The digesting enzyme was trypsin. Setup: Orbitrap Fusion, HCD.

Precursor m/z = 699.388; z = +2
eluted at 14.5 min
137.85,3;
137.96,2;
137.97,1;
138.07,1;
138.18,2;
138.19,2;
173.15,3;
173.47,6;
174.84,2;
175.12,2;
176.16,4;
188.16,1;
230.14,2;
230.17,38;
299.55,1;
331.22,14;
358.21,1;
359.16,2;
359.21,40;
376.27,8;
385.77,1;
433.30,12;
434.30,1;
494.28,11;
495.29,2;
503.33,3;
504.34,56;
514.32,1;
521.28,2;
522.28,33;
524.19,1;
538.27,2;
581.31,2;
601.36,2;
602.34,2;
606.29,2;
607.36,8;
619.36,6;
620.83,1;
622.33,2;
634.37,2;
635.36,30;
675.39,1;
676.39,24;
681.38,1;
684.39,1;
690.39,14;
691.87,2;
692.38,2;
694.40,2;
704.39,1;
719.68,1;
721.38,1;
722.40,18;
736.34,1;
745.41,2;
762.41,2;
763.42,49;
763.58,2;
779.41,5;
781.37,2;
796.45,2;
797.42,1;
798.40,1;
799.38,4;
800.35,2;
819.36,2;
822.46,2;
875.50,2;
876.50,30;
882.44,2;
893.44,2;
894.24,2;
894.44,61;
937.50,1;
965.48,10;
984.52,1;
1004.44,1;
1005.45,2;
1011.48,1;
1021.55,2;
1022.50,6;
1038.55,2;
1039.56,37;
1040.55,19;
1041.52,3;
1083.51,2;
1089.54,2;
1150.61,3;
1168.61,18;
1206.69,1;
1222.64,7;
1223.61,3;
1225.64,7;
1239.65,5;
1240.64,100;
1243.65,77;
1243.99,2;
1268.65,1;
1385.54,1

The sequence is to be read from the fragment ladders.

The precursor ion (m/z 699.388, charge 2+) has a neutral mass of 1396.761 Da.

Take water plus a proton (19.018) as the start and read the y series from the C-terminus:
y1 376.27: +357.25 = K(+229.16)
y2 433.30: +57.03 = G
y3 504.34: +71.04 = A
y4 619.36: +115.02 = D
y5 676.39: +57.03 = G
y6 763.42: +87.03 = S
y7 876.50: +113.08 = L/I
y8 1039.56: +163.06 = Y
Mass difference, last y ion to MH+: 358.21 = E with the terminal +229.16

In the b series, reading runs from the N-terminus and begins at a proton (1.007):
b1 359.21: +358.20 = E with the terminal +229.16
b2 522.28: +163.07 = Y
b3 635.36: +113.08 = L/I
b4 722.40: +87.04 = S
b6 894.44: +172.04 = possibly D + G (order not shown)
b7 965.48: +71.04 = A
b8 1022.50: +57.02 = G
What is left from the last b ion to MH+ less water: 357.26 = K(+229.16)

Matched to (tmt)-EYLSGDAGK(tmt), 1396.760 Da calc. These steps cannot tell L from I.

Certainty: very high
Annotation:
- 894.44: b6
- 504.34: y3
- 763.42: y6
- 359.21: b1
- 230.17: cleaved tag
- 1039.56: y8
- 522.28: b2
- 635.36: b3
- 876.50: y7
- 676.39: y5
- 722.40: b4
- 331.22: a1
- 690.39: precursor-H2O^2
- 433.30: y2
- 494.28: a2
- 965.48: b7
- 607.36: a3
- 376.27: y1
- 1022.50: b8
- 619.36: y4
- 1021.55: y8-H2O
- 694.40: a4
- 601.36: y4-H2O
- 745.41: y6-H2O